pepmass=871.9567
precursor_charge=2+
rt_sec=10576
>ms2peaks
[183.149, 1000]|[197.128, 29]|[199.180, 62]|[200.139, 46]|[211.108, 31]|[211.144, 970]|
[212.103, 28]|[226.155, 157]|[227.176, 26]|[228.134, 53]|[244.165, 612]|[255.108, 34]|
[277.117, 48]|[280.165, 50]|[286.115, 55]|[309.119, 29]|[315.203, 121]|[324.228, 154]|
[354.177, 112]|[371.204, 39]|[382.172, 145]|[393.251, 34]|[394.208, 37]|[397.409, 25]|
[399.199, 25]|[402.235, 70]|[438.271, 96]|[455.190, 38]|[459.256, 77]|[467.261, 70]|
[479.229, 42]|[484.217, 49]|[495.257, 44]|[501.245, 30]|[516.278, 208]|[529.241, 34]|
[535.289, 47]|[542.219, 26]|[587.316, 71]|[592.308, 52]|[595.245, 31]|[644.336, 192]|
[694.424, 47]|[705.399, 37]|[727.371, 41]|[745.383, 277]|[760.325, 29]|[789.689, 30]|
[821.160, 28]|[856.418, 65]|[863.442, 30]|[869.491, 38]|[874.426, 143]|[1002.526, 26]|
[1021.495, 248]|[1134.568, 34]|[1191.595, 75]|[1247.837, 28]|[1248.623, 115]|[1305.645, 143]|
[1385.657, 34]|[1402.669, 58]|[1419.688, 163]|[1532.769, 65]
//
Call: PLLNGGGLFETGAGGSAPK - very high
Modified residues: none
Formula: C77H123N21O25
Calculated mass: 1741.8999 Da
Mass error: -0.6 ppm
Cleavages seen: 16 of 18
Species: Chlorobaculum tepidum
Peptide ends: one end was not made by the enzyme
Order taken from the database: P1-L2, P18-K19
Explained peaks: y2+ at 244.17, y3+ at 315.20, y4+ at 402.24, y5+ at 459.26, y6+ at 516.28, y7+ at 587.32, y8+ at 644.34, y9+ at 745.38, y10+ at 874.43, y11+ at 1021.50, y12+ at 1134.57, y13+ at 1191.60, y14+ at 1248.62, y15+ at 1305.65, y16+ at 1419.69, y17+ at 1532.77, b2+ at 211.14, b3+ at 324.23, b4+ at 438.27, b9+ at 869.49, y2-H2O+ at 226.16, y9-H2O+ at 727.37, y10-H2O+ at 856.42, y16-NH3+ at 1402.67, b6-NH3+ at 535.29, b7-NH3+ at 592.31, b8-NH3+ at 705.40, a2+ at 183.15, precursor-NH3++ at 863.44, int(LL-CO) at 199.18, int(LN-CO) at 200.14, int(LL) at 227.18, int(LN) at 228.13, int(FE) at 277.12, int(NGGG) at 286.12

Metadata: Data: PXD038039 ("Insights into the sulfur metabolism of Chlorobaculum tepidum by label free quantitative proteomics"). The material is from Chlorobaculum tepidum TLS. Proteolytic enzyme: trypsin. Fragmented by HCD.